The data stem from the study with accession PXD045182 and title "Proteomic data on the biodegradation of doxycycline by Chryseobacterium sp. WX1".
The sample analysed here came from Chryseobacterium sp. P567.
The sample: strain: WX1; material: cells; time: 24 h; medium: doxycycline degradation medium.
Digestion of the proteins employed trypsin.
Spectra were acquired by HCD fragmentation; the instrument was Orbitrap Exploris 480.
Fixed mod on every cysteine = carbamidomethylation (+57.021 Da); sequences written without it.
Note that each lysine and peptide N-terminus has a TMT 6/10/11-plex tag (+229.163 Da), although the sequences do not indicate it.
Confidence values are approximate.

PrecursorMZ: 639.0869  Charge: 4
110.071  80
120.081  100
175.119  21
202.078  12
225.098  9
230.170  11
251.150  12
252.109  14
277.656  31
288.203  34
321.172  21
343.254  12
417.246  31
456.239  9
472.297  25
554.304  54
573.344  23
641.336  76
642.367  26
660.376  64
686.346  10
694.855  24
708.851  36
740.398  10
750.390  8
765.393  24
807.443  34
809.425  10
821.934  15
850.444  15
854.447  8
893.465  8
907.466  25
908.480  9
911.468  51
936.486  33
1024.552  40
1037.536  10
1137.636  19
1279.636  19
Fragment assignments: [(110.071, "H immonium"), (120.081, "F immonium"), (175.119, "y1+"), (225.098, "SH internal"), (230.170, "whole tag"), (251.150, "HL internal"), (252.109, "NH internal"), (277.656, "y4++"), (288.203, "y2+"), (321.172, "y5++"), (343.254, "b1+"), (417.246, "y3+"), (456.239, "y8++"), (472.297, "b2+"), (554.304, "y4+"), (573.344, "b3+"), (641.336, "y5+"), (642.367, "b4-H2O+"), (660.376, "b4+"), (708.851, "b10++"), (740.398, "y6+"), (750.390, "y13-NH3++"), (765.393, "b11++"), (807.443, "b5+"), (809.425, "y14++"), (821.934, "b12++"), (850.444, "b13++"), (854.447, "y7+"), (893.465, "y8-H2O+"), (907.466, "b14++"), (911.468, "y8+"), (936.486, "b6+"), (1024.552, "y9+"), (1037.536, "b7+"), (1137.636, "y10+"), (1279.636, "b9+")]
Proposed sequence: IETSFETQNHLIGNVSHELR
Reliability: near certain
Modified residues: only the fixed ones
Elemental formula: C108[13C]4H178N31[15N]O36
Mass error: -0.0 ppm
Intensity explained: 95%
Bond coverage: 18 of 19